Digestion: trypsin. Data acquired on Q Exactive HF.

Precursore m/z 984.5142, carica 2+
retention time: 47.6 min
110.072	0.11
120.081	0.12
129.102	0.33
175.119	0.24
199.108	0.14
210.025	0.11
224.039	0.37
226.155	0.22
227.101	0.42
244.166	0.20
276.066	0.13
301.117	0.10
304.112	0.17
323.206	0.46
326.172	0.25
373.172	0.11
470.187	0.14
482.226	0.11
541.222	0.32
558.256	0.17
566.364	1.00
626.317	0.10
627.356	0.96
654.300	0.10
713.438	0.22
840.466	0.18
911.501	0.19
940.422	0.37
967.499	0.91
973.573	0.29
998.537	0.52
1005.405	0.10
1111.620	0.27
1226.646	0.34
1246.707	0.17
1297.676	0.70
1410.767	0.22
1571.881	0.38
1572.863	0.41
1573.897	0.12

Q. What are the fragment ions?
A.
175.119	y1
627.356	y6
840.466	y8
911.501	y9
998.537	y10
1111.620	y11
1226.646	y12
1297.676	y13
1410.767	y14
373.172	b4
558.256	b6
470.187	b5-NH3
541.222	b6-NH3
654.300	b7-NH3

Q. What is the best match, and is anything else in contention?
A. TGVDNAIADISANVPGAQVR (prob. 0.99)